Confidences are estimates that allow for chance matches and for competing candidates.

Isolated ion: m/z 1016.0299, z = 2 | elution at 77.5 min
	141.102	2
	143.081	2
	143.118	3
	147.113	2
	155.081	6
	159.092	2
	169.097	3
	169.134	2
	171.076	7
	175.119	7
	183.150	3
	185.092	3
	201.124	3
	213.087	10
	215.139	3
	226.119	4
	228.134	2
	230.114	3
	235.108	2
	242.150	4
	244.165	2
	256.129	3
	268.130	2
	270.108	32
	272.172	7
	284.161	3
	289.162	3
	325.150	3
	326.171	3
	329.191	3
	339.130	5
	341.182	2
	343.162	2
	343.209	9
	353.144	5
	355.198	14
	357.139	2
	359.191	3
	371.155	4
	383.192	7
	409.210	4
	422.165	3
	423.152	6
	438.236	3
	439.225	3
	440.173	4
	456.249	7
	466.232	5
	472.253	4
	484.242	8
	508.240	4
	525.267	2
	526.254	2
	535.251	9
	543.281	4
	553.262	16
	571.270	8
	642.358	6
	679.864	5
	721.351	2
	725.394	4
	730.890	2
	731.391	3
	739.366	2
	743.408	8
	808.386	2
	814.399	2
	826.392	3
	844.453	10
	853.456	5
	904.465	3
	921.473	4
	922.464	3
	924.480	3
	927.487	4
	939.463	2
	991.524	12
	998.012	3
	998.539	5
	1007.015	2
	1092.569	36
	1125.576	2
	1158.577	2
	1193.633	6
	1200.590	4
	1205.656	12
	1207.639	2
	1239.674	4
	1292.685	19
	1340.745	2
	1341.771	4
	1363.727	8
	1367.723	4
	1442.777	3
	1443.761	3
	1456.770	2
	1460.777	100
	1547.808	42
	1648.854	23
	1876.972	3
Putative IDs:
#1 GPN[+0.9840]LTSPASITFTTGLEAPR (confidence 0.90)
Modified residues: deamidation on N3
Formula: C89H143N23O31
Precursor mass error: +6.5 ppm
Cleavages seen: 17 of 19
Protein: Tenascin-X (TNXB, P22105)
Organism: Homo sapiens
Precursor neutral mass: 2030.045 Da
Stretches of unproven order: G1-P2, G15-L16
Fragment annotation:
141.102 → internal PA-CO
155.081 → b2
169.097 → internal PA
175.119 → y1
185.092 → internal SP
201.124 → internal SI
213.087 → internal PN[+0.9840]
215.139 → internal LT
256.129 → internal SPA
270.108 → b3
272.172 → y2
326.171 → internal PN[+0.9840]L
343.162 → internal SPAS
343.209 → y3
355.198 → a4
383.192 → b4
456.249 → a5
466.232 → b5-H2O
472.253 → y4
484.242 → b5
543.281 → a6
553.262 → b6-H2O
571.270 → b6
642.358 → y6
721.351 → b8-H2O
725.394 → y7-H2O
730.890 → y14++
731.391 → y14++ iso1
739.366 → b8
743.408 → y7
808.386 → b9-H2O
826.392 → b9
844.453 → y8
921.473 → b10-H2O
922.464 → b10-NH3
991.524 → y9
1007.015 → parent-H2O++
1092.569 → y10
1205.656 → y11
1292.685 → y12
1363.727 → y13
1442.777 → y14-H2O
1443.761 → y14-NH3
1460.777 → y14
1547.808 → y15
1648.854 → y16
1876.972 → y18

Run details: Sample: Homo sapiens. Enzyme used for proteolysis: trypsin. The spectra were recorded with HCD fragmentation.